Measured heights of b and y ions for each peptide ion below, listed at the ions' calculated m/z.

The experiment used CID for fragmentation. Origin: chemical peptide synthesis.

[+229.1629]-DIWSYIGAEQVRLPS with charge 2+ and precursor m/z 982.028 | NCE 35
316.187 (1) y3
345.197 (31) b1
458.281 (25) b2
472.288 (6) y4
571.356 (6) y5
616.835 (10) y11^2
644.361 (25) b3
660.351 (4) y12^2
699.415 (24) y6
731.393 (28) b4
753.391 (1) y13^2
824.438 (100) b12^2
828.457 (17) y7
880.980 (56) b13^2
894.456 (42) b5
899.495 (18) y8
929.507 (22) b14^2
956.516 (73) y9
1007.540 (41) b6
1064.561 (19) b7
1069.600 (45) y10
1135.599 (19) b8
1232.663 (33) y11
1264.641 (23) b9
1319.695 (56) y12
1392.700 (10) b10
1491.768 (7) b11
1505.775 (54) y13
1618.859 (32) y14
1647.869 (2) b12
1760.953 (2) b13

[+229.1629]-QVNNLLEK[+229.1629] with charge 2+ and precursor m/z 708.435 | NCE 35
358.229 (90) b1
366.247 (25) y4^2
376.276 (92) y1
457.297 (60) b2
480.290 (27) y6^2
505.318 (57) y2
529.824 (17) y7^2
571.340 (37) b3
618.402 (85) y3
685.383 (87) b4
731.486 (62) y4
798.467 (73) b5
845.529 (30) y5
911.551 (50) b6
959.572 (75) y6
1040.594 (80) b7
1058.641 (100) y7

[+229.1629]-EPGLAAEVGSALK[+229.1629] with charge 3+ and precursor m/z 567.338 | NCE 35
359.213 (2) b1
376.276 (70) y1
456.266 (2) b2
489.360 (100) y2
537.821 (2) y9^2
560.397 (9) y3
626.371 (4) b4
647.429 (6) y4
697.408 (4) b5
704.450 (13) y5
768.445 (4) b6
897.488 (11) b7
996.556 (2) b8

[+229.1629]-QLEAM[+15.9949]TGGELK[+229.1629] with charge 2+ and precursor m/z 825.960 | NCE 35
358.229 (60) b1
376.276 (77) y1
417.250 (1) y6^2
471.313 (39) b2
489.360 (75) y2
490.768 (14) y7^2
526.286 (3) y8^2
590.808 (1) y9^2
600.355 (100) b3
618.402 (15) y3
647.350 (3) y10^2
671.393 (62) b4
675.424 (21) y4
732.445 (60) y5
818.428 (29) b5
833.493 (43) y6
919.476 (23) b6
976.497 (7) b7
980.528 (25) y7
1033.519 (6) b8
1051.566 (58) y8
1162.561 (56) b9
1180.608 (36) y9
1275.645 (47) b10
1293.692 (43) y10

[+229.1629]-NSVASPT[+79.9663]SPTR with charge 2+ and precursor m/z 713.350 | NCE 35
276.167 (3) y2
321.136 (1) y5^2
344.213 (4) b1
369.663 (2) y6^2
373.219 (24) y3
413.179 (4) y7^2
431.245 (6) b2
448.697 (3) y8^2
460.251 (100) y4
498.232 (20) y9^2
530.314 (17) b3
601.351 (13) b4
641.265 (16) y5
688.383 (31) b5
738.318 (8) y6
785.435 (12) b6
825.350 (7) y7
896.387 (11) y8
966.450 (12) b7
995.456 (3) y9
1053.482 (4) b8
1082.488 (2) y10
1251.582 (4) b10

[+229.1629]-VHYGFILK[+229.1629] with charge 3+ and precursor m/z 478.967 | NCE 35
233.652 (1) b2^2
301.726 (4) y3^2
315.184 (4) b3^2
329.239 (1) b1
343.695 (16) b4^2
375.260 (2) y4^2
376.276 (53) y1
403.771 (30) y5^2
417.229 (100) b5^2
466.298 (16) b2
473.771 (24) b6^2
489.360 (75) y2
530.313 (32) b7^2
602.444 (18) y3
629.361 (1) b3
686.382 (2) b4
749.512 (4) y4
806.534 (3) y5
833.451 (6) b5

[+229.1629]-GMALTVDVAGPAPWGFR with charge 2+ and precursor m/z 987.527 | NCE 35
287.192 (3) b1
379.209 (3) y3
418.232 (15) b2
489.269 (31) b3
586.796 (4) y11^2
602.353 (32) b4
662.341 (15) y5
686.854 (3) y13^2
703.401 (25) b5
733.378 (1) y6
743.396 (3) y14^2
802.469 (15) b6
830.431 (21) y7
844.435 (8) y16^2
887.452 (38) y8
917.496 (100) b7
958.489 (38) y9
1016.565 (23) b8
1057.558 (100) y10
1087.602 (30) b9
1144.623 (17) b10
1172.585 (28) y11
1241.676 (3) b11
1271.653 (21) y12
1312.713 (18) b12
1372.701 (32) y13
1485.785 (15) y14
1556.822 (13) y15
1595.845 (3) b14
1687.862 (3) y16
1799.935 (4) b16

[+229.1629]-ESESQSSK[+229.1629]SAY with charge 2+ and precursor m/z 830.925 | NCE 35
359.213 (18) b1
446.245 (12) b2
575.287 (35) b3
651.822 (1) y10^2
661.354 (61) b8^2
662.319 (15) b4
697.408 (14) y4
704.870 (67) b9^2
740.388 (100) b10^2
784.440 (18) y5
790.378 (24) b5
871.472 (25) y6
877.410 (14) b6
964.442 (8) b7
999.531 (10) y7
1086.563 (46) y8
1215.605 (9) y9
1302.637 (32) y10
1321.700 (2) b8

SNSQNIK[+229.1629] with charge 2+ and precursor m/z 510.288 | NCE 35
202.082 (5) b2
289.114 (3) b3
366.234 (6) y4^2
376.276 (100) y1
409.750 (29) y5^2
417.173 (6) b4
466.772 (4) y6^2
489.360 (23) y2
531.216 (7) b5
603.403 (27) y3
644.300 (31) b6
731.461 (6) y4
818.493 (8) y5

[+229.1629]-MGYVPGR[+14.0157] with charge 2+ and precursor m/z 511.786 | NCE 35
189.135 (17) y1
303.174 (1) y5^2
331.685 (1) y6^2
343.209 (18) y3
361.211 (21) b1
418.232 (8) b2
442.277 (10) y4
581.295 (41) b3
605.341 (9) y5
662.362 (56) y6
680.364 (100) b4
777.417 (2) b5
834.438 (36) b6

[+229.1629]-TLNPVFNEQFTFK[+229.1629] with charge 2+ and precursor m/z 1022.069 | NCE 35
331.218 (14) b1
376.276 (20) y1
444.302 (26) b2
523.344 (22) y2
558.345 (88) b3
624.392 (26) y3
655.398 (18) b4
743.401 (5) y10^2
754.466 (37) b5
771.460 (27) y4
899.519 (27) y5
901.534 (30) b6
1028.561 (8) y6
1142.604 (41) y7
1144.620 (23) b8
1272.679 (21) b9
1289.673 (57) y8
1388.741 (8) y9
1419.747 (13) b10
1485.794 (100) y10
1520.795 (8) b11
1599.837 (25) y11
1667.863 (6) b12
1712.921 (10) y12

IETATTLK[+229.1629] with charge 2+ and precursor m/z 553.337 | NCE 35
243.134 (11) b2
344.182 (11) b3
376.276 (100) y1
381.750 (2) y5^2
415.219 (10) b4
432.274 (12) y6^2
489.360 (52) y2
496.795 (5) y7^2
516.266 (16) b5
590.407 (33) y3
617.314 (24) b6
691.455 (29) y4
730.398 (35) b7
762.492 (9) y5
863.540 (8) y6
992.583 (2) y7

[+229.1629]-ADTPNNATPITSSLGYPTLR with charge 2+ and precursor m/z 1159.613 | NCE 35
416.234 (58) b2
486.303 (17) y4
517.282 (29) b3
649.367 (4) y5
706.388 (19) y6
728.378 (8) b5
819.472 (8) y7
842.421 (23) b6
852.949 (2) y16^2
906.504 (12) y8
913.458 (33) b7
952.000 (2) y18^2
993.536 (17) y9
1014.505 (62) b8
1094.584 (29) y10
1111.558 (6) b9
1207.668 (6) y11
1224.642 (12) b10
1304.721 (100) y12
1325.690 (6) b11
1405.769 (25) y13
1412.722 (2) b12
1476.806 (15) y14
1499.754 (4) b13
1590.849 (10) y15
1612.838 (4) b14
1669.859 (4) b15
1704.891 (4) y16
1801.944 (42) y17
1832.923 (13) b16
1902.992 (35) y18

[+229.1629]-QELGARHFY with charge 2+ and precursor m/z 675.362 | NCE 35
329.150 (5) y2
358.229 (11) b1
442.761 (17) b6^2
466.208 (14) y3
487.271 (26) b2
496.751 (1) y8^2
511.291 (15) b7^2
584.825 (100) b8^2
600.355 (12) b3
622.310 (5) y4
657.377 (21) b4
693.347 (3) y5
728.414 (8) b5
750.368 (12) y6
863.452 (25) y7
884.515 (22) b6
992.495 (19) y8
1021.574 (3) b7